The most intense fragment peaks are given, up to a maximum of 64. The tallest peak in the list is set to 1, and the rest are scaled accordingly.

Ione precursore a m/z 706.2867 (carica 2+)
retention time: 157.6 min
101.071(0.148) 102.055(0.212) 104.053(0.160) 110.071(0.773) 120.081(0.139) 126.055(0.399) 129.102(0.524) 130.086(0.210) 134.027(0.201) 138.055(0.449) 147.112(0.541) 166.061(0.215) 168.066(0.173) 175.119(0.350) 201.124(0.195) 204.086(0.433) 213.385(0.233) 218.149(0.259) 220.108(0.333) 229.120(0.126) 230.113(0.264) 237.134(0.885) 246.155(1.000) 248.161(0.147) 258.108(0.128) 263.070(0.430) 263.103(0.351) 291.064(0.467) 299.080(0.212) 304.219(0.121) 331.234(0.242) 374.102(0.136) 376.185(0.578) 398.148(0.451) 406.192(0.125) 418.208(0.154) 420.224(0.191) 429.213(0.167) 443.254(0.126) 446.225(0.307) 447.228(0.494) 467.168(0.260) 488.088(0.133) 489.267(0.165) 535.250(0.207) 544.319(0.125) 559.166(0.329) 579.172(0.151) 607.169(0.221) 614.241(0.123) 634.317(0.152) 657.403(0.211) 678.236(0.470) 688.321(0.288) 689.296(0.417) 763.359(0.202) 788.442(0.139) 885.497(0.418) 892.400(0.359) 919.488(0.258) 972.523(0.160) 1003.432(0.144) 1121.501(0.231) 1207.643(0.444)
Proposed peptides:
1. C(cm)ETQEEVDSWK (99%)
Molecular formula: C58H86N14O25S
Monoisotopic mass: 1410.5609 Da
Mass error: -1.5 ppm
Intensity explained: 23%
Backbone bonds with an ion: 7 of 10
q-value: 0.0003
Termini: one end was not made by the enzyme
Interpreted peaks: {"147.112": "y(1)", "420.224": "y(3)", "535.250": "y(4)", "634.317": "y(5)", "763.359": "y(6)", "892.400": "y(7)", "1121.501": "y(9)", "291.064": "b(2)", "129.102": "y(1)-H2O", "130.086": "y(1)-NH3", "1003.432": "y(8)-NH3", "374.102": "b(3)-H2O", "134.027": "a(1)", "263.070": "a(2)", "101.071": "imm(Q)", "102.055": "imm(E)"}

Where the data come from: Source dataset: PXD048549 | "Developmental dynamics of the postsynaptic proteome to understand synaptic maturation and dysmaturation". Organisms in this study: Callithrix jacchus and Mus musculus. Conditions of this sample: health: normal; time: adult; extract: postsynaptic density fraction. Protease used: trypsin. Instrument: Q Exactive HF-X, HCD.